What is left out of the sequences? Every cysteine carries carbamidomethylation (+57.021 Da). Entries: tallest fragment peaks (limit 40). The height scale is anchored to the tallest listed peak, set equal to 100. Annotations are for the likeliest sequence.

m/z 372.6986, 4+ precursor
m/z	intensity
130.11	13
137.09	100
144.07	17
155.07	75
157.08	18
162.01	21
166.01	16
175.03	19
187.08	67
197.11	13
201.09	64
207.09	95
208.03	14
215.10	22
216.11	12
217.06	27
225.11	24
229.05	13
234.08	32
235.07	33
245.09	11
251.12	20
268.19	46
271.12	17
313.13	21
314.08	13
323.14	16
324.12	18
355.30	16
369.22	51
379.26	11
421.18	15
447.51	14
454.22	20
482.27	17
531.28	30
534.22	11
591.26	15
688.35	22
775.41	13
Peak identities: 155.07 = y1 +K(+8); 268.19 = y2 +L; 454.22 = y4 +GE; 591.26 = y5 +H; 688.35 = y6 +P; 775.41 = y7 +S; 235.07 = b2 +SF; 137.09 = y1-H2O; 251.12 = y2-NH3; 217.06 = b2-H2O; 207.09 = a2; 379.26 = y7-H2O²⁺ or y3-H2O
Peptide matches:
- SFDLIHSPHGELK(+8) | confident, 99%
Mods: a heavy SILAC label on K13
Formula: C61[13C]6H102N16[15N]2O20
Mass error: -0.5 ppm
Explained intensity: 44%
Neutral mass: 1486.765 Da
Order not fixed by the main ion series: S1-F2, D3-H6, G10-E11

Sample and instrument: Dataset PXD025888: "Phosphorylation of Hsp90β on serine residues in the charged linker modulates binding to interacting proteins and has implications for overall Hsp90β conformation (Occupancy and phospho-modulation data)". The biological source of the sample is Homo sapiens. Spectra from Orbitrap Fusion. Fragment m/z values are accurate only to about 0.5.